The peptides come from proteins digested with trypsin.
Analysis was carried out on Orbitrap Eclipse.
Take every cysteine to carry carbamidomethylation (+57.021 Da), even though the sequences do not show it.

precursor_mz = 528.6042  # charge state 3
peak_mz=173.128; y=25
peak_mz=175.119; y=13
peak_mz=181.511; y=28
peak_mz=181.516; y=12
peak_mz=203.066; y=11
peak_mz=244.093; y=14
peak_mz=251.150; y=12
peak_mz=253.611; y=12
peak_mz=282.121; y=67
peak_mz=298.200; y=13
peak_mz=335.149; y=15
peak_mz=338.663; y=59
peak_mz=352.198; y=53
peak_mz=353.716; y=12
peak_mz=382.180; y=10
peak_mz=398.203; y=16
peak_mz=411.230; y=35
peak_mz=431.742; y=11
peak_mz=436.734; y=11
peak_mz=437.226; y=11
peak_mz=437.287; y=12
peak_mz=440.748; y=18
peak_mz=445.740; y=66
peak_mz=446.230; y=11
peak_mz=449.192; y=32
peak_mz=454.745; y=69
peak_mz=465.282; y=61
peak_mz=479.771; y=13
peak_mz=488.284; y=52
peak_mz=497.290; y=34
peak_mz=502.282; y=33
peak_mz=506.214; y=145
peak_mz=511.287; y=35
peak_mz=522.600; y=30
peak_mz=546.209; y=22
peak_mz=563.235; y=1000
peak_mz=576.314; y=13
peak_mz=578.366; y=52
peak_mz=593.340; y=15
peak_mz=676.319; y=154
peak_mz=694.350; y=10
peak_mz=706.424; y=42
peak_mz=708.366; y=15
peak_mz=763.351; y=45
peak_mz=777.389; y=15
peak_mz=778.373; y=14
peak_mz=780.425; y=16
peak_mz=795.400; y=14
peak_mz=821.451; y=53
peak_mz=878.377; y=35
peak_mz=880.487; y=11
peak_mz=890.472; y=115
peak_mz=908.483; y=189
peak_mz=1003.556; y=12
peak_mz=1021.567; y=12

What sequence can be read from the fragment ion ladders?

Precursor m/z = 528.6042, charge = 3+, neutral mass = 1582.791 Da.

Series: y; read from: C-terminus; start: water plus a proton (19.018):
y1 175.119: +156.101 = R
y2 335.149: +160.030 = C(+57.02)
y3 449.192: +114.043 = N
y4 506.214: +57.022 = G
y5 563.235: +57.021 = G
y6 676.319: +113.084 = L/I
y7 763.351: +87.032 = S
y8 878.377: +115.026 = D
Subtracting the last y ion from MH+: 705.42 = an unread stretch

From a start of one proton (1.007), the b ions read from the N-terminal end:
b ion 352.198: +351.191 = an unread stretch
b ion 465.282: +113.084 = L/I
b ion 578.366: +113.084 = L/I
b ion 706.424: +128.058 = Q
b ion 821.451: +115.027 = D
b ion 908.483: +87.032 = S
b ion 1021.567: +113.084 = L/I

These singly charged ions give only part of the sequence: <351.191>LLQDSLGGNCR. L = Leu or Ile.

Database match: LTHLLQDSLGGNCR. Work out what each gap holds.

- LTH: calculated 351.191, observed 351.191
The peptide's calculated mass is 1582.789 Da.

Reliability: very high
Fragment annotation: y5 (563.235) | b8 (908.483) | y6 (676.319) | y4 (506.214) | b8-H2O (890.472) | b8++ (454.745) | y5++ (282.121) | b8-H2O++ (445.740) | b4 (465.282) | y6++ (338.663) | b7 (821.451) | b3 (352.198) | b5 (578.366) | y7 (763.351) | b6 (706.424) | y8 (878.377) | b7++ (411.230) | b9++ (511.287) | b9-H2O++ (502.282) | y3 (449.192) | precursor-H2O+++ (522.600) | y5-NH3 (546.209) | y2 (335.149) | internal QD (244.093) | y1 (175.119) | b9 (1021.567) | b6++ (353.716) | b9-H2O (1003.556) | a4 (437.287) | y4++ (253.611) | internal HL (251.150) | b8-NH3++ (446.230) | internal DS (203.066) | a8 (880.487) | y7++ (382.180)